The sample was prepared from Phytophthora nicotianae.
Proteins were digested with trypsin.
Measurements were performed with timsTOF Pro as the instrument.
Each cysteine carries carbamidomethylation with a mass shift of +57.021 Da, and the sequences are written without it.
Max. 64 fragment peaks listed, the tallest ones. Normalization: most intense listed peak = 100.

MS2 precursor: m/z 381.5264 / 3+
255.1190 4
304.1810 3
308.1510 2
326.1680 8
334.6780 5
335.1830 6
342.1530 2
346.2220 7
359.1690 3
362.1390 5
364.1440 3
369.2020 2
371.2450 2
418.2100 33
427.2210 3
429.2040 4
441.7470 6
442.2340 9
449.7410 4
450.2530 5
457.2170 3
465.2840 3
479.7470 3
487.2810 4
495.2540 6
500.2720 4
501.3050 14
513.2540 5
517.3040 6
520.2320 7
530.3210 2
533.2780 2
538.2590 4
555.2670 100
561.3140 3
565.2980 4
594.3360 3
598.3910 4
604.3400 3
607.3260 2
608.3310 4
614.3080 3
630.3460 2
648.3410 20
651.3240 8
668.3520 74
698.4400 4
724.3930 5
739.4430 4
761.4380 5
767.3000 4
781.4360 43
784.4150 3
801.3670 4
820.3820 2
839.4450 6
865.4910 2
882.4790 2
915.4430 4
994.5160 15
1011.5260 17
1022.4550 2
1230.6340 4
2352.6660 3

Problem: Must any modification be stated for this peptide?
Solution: No reportable modification.

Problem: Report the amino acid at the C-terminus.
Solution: That is arginine (R).

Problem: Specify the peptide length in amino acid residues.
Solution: It contains 9 residues.

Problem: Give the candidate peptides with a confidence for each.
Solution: METLLHQDR, confident

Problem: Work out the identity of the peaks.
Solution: 326.17 = y5-NH3++, 334.68 = y5++, 362.14 = b3, 418.21 = y3, 427.22 = b7++, 441.75 = y7++, 457.22 = b4-H2O, 465.28 = TLLH internal, 555.27 = y4, 651.32 = y5-NH3, 668.35 = y5, 781.44 = y6, 882.48 = y7, 994.52 = y8-NH3, 1011.53 = y8